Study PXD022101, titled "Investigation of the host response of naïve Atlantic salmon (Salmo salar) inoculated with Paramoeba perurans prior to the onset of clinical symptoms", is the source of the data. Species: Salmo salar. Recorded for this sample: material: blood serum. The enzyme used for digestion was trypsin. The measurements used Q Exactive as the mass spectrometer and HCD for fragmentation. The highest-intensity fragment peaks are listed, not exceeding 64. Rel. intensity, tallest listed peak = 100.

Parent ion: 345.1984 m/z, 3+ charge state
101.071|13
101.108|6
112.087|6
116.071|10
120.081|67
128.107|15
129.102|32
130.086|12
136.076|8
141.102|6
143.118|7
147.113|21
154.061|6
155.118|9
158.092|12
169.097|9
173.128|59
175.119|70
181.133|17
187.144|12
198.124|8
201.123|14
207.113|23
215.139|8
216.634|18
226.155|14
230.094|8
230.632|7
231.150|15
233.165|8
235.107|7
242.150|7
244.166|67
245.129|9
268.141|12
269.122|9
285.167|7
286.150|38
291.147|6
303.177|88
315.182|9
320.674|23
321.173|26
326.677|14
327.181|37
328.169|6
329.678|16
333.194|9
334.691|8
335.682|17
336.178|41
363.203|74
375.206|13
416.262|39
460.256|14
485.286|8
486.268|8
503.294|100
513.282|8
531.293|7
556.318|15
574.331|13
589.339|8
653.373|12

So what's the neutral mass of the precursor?
Neutral mass = 3 × (m/z − 1.00728) = 1032.573 Da.

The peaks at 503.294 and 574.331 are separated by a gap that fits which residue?
The spacing of 71.037 matches alanine (A), whose residue mass is 71.037.

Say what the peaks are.
y1 +R at 175.119, y2 +Q at 303.177, y3 +L at 416.262, y4 +S at 503.294, y5 +A at 574.331, b3 +KSF at 363.203, b4 +P at 460.256, b4++ at 230.632, b5 +A at 531.293, y1-NH3 at 158.092, y2-H2O at 285.167, y2-NH3 at 286.150, y4-H2O at 485.286, y4-NH3 at 486.268, y5-H2O at 556.318, y6-H2O at 653.373, b2-H2O at 198.124, b5-H2O at 513.282, a1 at 101.108, internal PA-CO at 141.102, internal PA at 169.097, internal SL-CO at 173.128, internal SL at 201.123, internal SF-CO at 207.113, internal SF at 235.107, internal LQ at 242.150, internal FP at 245.129, immonium Q at 101.071, immonium R-NH3 at 112.087, immonium F at 120.081

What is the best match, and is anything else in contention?
KSFPASLQR (prob. 0.99)

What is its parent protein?
Complement C3 (LOC106595495, A0A1S3QRL5), residues 297 to 305 (other genes whose proteins hold it: 3).